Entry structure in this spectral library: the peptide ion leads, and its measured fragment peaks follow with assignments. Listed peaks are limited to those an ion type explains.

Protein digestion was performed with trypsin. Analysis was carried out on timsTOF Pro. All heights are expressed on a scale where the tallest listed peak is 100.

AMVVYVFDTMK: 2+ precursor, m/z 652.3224
  [302.15]=7 b(3)
  [401.22]=5 b(4)
  [410.21]=10 int(YVF)
  [494.23]=5 y(4)
  [623.28]=8 y(5)-H2O
  [641.30]=27 y(5)
  [740.36]=42 y(6)
  [903.43]=100 y(7)
  [1002.49]=31 y(8)
  [1008.49]=4 b(9)-H2O
Match probability: 0.99

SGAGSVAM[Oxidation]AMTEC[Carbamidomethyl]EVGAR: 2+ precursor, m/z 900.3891
  [303.17]=5 y(3)
  [342.14]=4 b(5)-H2O
  [360.15]=2 b(5)
  [402.24]=3 y(4)
  [431.22]=4 a(6)
  [441.20]=12 b(6)-H2O
  [459.22]=6 b(6)
  [502.26]=4 a(7)
  [512.25]=6 b(7)-H2O
  [530.25]=8 b(7)
  [531.29]=2 y(5)
  [659.28]=3 b(8)-H2O
  [677.29]=4 b(8)
  [684.33]=3 b(9)-CH4SO
  [691.32]=8 y(6)
  [730.31]=5 b(9)-H2O
  [748.32]=7 b(9)
  [792.84]=3 y(15)^2
  [820.35]=13 y(7)
  [856.87]=2 y(17)^2
  [879.37]=6 b(10)
  [921.40]=18 y(8)
  [980.41]=2 b(11)
  [1052.44]=23 y(9)
  [1109.46]=2 b(12)
  [1123.49]=17 y(10)
  [1270.52]=12 y(11)
  [1323.55]=2 y(12)-H2O
  [1341.56]=5 y(12)
  [1422.61]=2 y(13)-H2O
  [1440.62]=5 y(13)
  [1520.68]=2 y(15)-CH4SO
  [1584.67]=8 y(15)
  [1655.71]=4 y(16)
  [1799.76]=100 parent
Match probability: 0.99

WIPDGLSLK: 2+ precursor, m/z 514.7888
  [270.11]=2 int(PDG)
  [272.17]=11 a(2)
  [329.21]=2 y(3)-H2O
  [347.23]=13 y(3)
  [365.21]=2 y(7)^2
  [373.17]=2 int(DGLS)
  [460.31]=3 y(4)
  [470.22]=8 int(PDGLS)
  [517.33]=19 y(5)
  [583.31]=2 int(PDGLSL)
  [614.34]=6 y(6)-H2O
  [632.36]=24 y(6)
  [711.40]=6 y(7)-H2O
  [729.41]=100 y(7)
  [842.49]=2 y(8)
Match probability: 0.99

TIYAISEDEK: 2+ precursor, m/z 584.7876
  [332.10]=7 int(SED)
  [373.17]=5 y(3)-H2O
  [374.11]=5 int(EDE)
  [378.20]=7 b(3)
  [391.18]=35 y(3)
  [445.19]=11 int(ISED)
  [607.26]=70 y(5)
  [720.34]=42 y(6)
  [791.37]=49 y(7)
  [936.43]=9 y(8)-H2O
  [954.44]=100 y(8)
Match probability: 0.99